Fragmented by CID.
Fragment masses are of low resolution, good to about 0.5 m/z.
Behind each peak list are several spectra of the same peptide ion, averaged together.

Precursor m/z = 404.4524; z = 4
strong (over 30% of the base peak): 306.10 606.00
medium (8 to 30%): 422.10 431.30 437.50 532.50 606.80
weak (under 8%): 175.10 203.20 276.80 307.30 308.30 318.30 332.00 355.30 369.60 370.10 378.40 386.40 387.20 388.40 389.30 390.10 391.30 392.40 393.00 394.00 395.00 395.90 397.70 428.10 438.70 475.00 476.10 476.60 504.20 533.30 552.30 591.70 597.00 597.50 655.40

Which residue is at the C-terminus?
Arginine (R)

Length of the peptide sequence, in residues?
13 residues in total.

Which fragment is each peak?
175.10 is y_1 +R, 306.10 is y_2 +M, 203.20 is y_3²⁺ +V, 276.80 is y_4²⁺ +F, 532.50 is b_9²⁺, 606.00 is b_10²⁺ +F, 655.40 is b_11²⁺ +V, 437.50 is b_11³⁺, 431.30 is b_11-H2O³⁺

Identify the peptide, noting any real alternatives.
  LMHTHQTVDFVMR 99%